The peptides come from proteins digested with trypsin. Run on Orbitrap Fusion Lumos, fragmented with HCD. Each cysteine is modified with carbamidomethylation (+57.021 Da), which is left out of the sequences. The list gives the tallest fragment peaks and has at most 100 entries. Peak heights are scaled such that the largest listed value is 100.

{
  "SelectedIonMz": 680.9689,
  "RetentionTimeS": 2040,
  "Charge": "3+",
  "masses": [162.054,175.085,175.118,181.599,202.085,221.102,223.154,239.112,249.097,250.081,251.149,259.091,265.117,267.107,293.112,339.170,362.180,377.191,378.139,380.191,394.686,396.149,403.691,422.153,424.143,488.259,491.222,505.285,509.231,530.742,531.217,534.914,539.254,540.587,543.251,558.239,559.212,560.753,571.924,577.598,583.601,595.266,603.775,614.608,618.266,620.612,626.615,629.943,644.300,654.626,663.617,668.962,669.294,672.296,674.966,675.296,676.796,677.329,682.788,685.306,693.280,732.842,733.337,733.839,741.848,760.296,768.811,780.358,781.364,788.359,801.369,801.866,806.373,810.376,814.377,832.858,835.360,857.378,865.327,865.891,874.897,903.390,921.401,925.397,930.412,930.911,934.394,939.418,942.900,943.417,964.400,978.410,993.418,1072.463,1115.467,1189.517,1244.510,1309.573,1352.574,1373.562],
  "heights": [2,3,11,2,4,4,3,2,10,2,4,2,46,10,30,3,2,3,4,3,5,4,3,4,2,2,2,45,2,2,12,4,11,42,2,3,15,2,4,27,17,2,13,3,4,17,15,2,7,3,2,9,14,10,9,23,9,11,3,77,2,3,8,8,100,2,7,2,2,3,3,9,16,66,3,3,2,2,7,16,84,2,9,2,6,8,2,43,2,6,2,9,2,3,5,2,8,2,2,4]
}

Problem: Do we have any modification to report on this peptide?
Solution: Yes, list oxidation on W14.

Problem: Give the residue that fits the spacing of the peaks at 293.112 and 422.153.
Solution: The residue matching the gap of 129.041 is glutamate (E), residue mass 129.043.

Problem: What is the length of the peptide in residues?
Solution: 15 amino acid residues.

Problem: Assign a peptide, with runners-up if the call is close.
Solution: YEEHLYERDEGDKW(ox)R [90%]

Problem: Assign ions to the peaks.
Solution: 175.118: y1, 223.154: int HL-CO, 239.112: int EH-CO, 249.097: int EH-H2O, 251.149: int HL, 259.091: int EE, 265.117: a2, 267.107: int EH, 293.112: b2, 339.170: y5++, 362.180: int EHL-H2O, 377.191: y2, 378.139: int EEH-H2O, 380.191: int EHL, 394.686: y6-H2O++, 396.149: int EEH, 403.691: y6++, 422.153: b3, 488.259: y3-NH3, 505.285: y3, 509.231: int EEHL, 530.742: y8-NH3++, 531.217: a4, 539.254: y8++, 540.587: y12+++, 543.251: int EHLY, 559.212: b4, 560.753: b8++, 583.601: y13+++, 595.266: y9-NH3++, 603.775: y9++, 618.266: b9++, 626.615: y14+++, 644.300: a5, 672.296: b5, 674.966: p-H2O+++, 675.296: p-NH3+++, 676.796: y10-NH3++, 677.329: y5, 682.788: b10++, 685.306: y10++, 732.842: y11-H2O++, 733.337: y11-NH3++, 733.839: y11-NH3++ isotope, 741.848: y11++, 760.296: b12-NH3++, 768.811: b12++, 788.359: y6-H2O, 801.369: y12-H2O++, 801.866: y12-NH3++, 806.373: y6, 810.376: y12++, 832.858: b13++, 835.360: b6, 865.891: y13-H2O++, 874.897: y13++, 903.390: y7-H2O, 921.401: y7, 930.412: y14-H2O++, 930.911: y14-NH3++, 939.418: y14++, 964.400: b7, 1189.517: y9-NH3, 1352.574: y10-NH3